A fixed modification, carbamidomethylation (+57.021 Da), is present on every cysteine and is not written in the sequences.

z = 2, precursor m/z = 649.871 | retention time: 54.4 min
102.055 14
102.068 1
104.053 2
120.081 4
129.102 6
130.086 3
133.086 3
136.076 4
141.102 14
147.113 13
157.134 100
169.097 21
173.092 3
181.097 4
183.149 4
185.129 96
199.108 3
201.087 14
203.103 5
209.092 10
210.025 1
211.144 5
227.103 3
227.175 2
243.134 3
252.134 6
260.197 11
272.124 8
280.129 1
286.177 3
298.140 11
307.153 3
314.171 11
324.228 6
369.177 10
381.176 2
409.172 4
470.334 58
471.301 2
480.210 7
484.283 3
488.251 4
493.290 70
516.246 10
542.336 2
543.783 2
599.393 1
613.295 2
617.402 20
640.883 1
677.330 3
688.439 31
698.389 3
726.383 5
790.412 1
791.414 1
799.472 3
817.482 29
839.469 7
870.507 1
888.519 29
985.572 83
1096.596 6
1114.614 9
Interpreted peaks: 157.134 (a2); 185.129 (b2); 985.572 (y9); 493.290 (y9 2+); 470.334 (y4); 688.439 (y6); 817.482 (y7); 888.519 (y8); 169.097 (int PA); 617.402 (y5); 141.102 (int PA-CO); 102.055 (imm E); 201.087 (int AE); 147.113 (y1); 260.197 (y2); 314.171 (b3); 298.140 (int EPA); 369.177 (int PAEA); 209.092 (int EP-H2O); 516.246 (int PAEAF); 1114.614 (y10); 272.124 (int AEA); 129.102 (y1-H2O); 1096.596 (y10-H2O); 324.228 (int PLL); 211.144 (int PL); 120.081 (imm F); 183.149 (int PL-CO); 130.086 (y1-NH3); 173.092 (int AE-CO); 799.472 (y7-H2O); 243.134 (int LE); 286.177 (a3); 227.103 (int EP); 199.108 (int EP-CO); 484.283 (y9-H2O 2+); 613.295 (int PAEAFP); 227.175 (int LL); 280.129 (int EPA-H2O); 870.507 (y8-H2O)
Assignment: ALEPAEAFPLLK
Confidence: 0.99
Modified residues: none | Monoisotopic mass: 1297.7282 Da | Matched intensity: 91% | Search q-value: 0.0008 | Protein match: Sll1663 protein (sll1663, P72807) | Neutral mass: 1297.727 Da

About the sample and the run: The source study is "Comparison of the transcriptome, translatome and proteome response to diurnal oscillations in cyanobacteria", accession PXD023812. Source organism: Synechocystis sp. PCC 6803 substr. GT-I. Recorded for this sample: strain: PCC 6803 substrain GT-I; material: cells; medium: BG-11; setting: turbidostat photobioreactor, artificial day-night light regime, 7% CO2. For digestion, trypsin was used. These are HCD spectra acquired on Q Exactive HF.